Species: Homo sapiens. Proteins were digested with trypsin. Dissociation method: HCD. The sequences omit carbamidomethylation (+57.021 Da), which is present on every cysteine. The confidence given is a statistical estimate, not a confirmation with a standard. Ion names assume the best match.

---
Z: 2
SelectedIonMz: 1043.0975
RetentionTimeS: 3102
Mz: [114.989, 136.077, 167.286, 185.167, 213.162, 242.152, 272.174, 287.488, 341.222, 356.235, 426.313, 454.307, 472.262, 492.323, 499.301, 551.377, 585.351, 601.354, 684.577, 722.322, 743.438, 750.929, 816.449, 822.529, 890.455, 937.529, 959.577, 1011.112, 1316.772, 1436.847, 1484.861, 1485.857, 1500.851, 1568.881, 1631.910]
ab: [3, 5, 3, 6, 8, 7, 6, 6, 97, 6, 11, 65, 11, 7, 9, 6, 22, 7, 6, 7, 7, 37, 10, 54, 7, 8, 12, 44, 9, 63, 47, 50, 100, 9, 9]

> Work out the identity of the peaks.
[(272.174, "y2"), (499.301, "y4"), (822.529, "y7"), (1316.772, "y11"), (1500.851, "y13"), (750.929, "y13(2+)"), (816.449, "y14(2+)"), (213.162, "b2"), (341.222, "b3"), (454.307, "b4"), (585.351, "b5"), (1436.847, "y13-CH4SO"), (1568.881, "b14-H2O"), (185.167, "a2"), (426.313, "a4"), (242.152, "int IQ")]

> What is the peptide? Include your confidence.
VIQLMPSPIM[Oxidation]HPLILNPR
Probability: 0.99